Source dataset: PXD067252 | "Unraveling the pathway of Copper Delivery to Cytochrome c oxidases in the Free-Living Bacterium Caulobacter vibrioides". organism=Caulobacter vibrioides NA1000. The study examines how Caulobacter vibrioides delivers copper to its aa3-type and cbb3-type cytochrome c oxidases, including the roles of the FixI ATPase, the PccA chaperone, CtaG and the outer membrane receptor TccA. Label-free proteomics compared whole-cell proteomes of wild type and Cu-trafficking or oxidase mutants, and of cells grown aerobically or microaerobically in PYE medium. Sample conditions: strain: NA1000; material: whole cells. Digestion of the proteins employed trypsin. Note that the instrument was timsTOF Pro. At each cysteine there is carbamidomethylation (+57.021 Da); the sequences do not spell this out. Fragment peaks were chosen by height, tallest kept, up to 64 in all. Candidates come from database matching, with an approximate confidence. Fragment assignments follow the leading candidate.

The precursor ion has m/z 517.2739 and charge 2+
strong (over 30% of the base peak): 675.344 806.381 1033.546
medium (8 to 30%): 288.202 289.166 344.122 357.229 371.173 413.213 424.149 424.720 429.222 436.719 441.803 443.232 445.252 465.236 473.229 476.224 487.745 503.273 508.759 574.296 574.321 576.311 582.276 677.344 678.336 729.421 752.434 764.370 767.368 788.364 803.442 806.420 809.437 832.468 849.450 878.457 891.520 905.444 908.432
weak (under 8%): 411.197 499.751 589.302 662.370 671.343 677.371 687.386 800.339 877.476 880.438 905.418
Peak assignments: y(2) +NR at 289.17, y(4) +VG at 445.25, y(5) +E at 574.30, y(6) +T at 675.34, y(7) +M at 806.38, y(8) +V at 905.44, b(5) at 589.30, y(7)-H2O at 788.36, b(4)-NH3 at 443.23, b(6)-NH3 at 671.34, parent-NH3^2+ at 508.76, parent at 1033.55
Assignment: KVMTEVGNR
Reliability: firm, 99%
Formula: C42H76N14O14S
Share of listed intensity explained: 43%
Protein match: TonB-dependent outer membrane receptor (CCNA_01695, A0A0H3C771)
Residues: 418-426
Organism: Caulobacter vibrioides
Observed mass: 1032.533 Da
Order taken from the database: V6-G7, N8-R9